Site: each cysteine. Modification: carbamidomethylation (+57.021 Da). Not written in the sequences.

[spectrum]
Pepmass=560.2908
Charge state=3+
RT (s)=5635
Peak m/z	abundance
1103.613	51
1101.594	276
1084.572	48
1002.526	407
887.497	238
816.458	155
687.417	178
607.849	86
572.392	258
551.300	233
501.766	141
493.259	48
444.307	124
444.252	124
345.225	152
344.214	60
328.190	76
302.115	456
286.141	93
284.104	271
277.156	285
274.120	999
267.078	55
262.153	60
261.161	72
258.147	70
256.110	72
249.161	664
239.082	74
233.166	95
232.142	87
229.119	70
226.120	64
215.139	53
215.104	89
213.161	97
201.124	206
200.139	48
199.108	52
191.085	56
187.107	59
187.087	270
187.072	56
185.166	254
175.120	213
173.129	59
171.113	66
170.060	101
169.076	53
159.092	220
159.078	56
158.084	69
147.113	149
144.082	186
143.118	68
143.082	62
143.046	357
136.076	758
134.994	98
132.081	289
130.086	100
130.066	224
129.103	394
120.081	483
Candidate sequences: {"DWYIVDAEDKVLGR": 0.99}
Molecular formula: C76H115N19O24; Calculated monoisotopic mass: 1677.8362 Da; Precursor error: +8.5 ppm; Matched intensity: 63%; Bonds covered: 10 of 13; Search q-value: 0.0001; Observed mass: 1677.851 Da; Order not shown by the fragments: D1-W2, Y3-I4, K10-V11
Fragment annotation: 175.120 y1+ | 232.142 y2+ | 345.225 y3+ | 572.392 y5+ | 687.417 y6+ | 344.214 y6++ | 816.458 y7+ | 887.497 y8+ | 444.252 y8++ | 1002.526 y9+ | 501.766 y9++ | 1101.594 y10+ | 551.300 y10++ | 302.115 b2+ | 1084.572 y10-NH3+ | 284.104 b2-H2O+ | 274.120 a2+ | 143.118 internal-LG-CO | 159.078 internal-DA-CO | 171.113 internal-LG | 185.166 internal-IV-CO | 187.072 internal-DA | 187.107 internal-VD-CO | 213.161 internal-IV | 215.104 internal-VD | 249.161 internal-YI-CO | 277.156 internal-YI | 286.141 internal-VDA | 328.190 internal-IVD | 136.076 imm(Y) | 159.092 imm(W)

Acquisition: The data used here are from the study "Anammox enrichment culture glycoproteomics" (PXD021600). Species listed for the study: Candidatus Kuenenia stuttgartensis and Candidatus Brocadia sapporoensis. The study characterises the surface-layer protein glycosylation of anammox bacteria, mainly Ca. Kuenenia stuttgartiensis, using a new untargeted glycoproteomics approach that bins glycan masses from high-resolution shotgun proteomics data. Enrichment culture biomass and a gel-isolated putative surface-layer protein of Ca. Brocadia sapporoensis were analysed. Recorded for this sample: material: enrichment culture biomass. The enzyme used for digestion was trypsin. MS/MS on Q Exactive, fragmentation by HCD.